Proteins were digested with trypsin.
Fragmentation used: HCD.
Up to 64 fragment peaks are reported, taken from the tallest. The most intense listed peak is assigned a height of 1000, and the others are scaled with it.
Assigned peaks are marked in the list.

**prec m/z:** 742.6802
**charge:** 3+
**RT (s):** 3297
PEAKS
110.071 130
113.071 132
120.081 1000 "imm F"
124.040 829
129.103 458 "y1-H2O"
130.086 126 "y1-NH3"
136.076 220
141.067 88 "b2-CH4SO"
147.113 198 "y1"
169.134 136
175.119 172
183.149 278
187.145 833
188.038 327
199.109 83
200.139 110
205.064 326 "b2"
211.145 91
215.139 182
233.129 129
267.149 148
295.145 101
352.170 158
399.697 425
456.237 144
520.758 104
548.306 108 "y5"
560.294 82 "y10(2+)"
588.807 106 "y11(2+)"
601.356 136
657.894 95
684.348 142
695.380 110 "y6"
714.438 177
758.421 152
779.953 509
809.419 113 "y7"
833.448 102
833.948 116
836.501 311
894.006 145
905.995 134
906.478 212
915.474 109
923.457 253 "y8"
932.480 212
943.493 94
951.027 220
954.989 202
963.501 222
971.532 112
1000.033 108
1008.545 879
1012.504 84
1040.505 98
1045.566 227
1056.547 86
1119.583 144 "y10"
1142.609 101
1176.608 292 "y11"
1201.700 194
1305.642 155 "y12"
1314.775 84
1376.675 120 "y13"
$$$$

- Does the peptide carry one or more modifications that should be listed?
  Yes, as follows: oxidation on M2.

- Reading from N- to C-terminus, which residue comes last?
  K, lysine.

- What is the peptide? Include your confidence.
  GM[+15.9949]FGFFFAEGPVNNFSDAKK, probability 99%

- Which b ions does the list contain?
  b2.

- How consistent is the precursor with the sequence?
  The deviation from the calculated m/z of 742.6823 is -2.9 ppm.

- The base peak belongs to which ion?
  What appears at m/z 120.081 is imm F, namely the immonium ion of phenylalanine.

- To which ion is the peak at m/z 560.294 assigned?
  The signal at m/z 560.294 is annotated y10(2+): the last 10 residues (PVNNFSDAKK), charge 2+.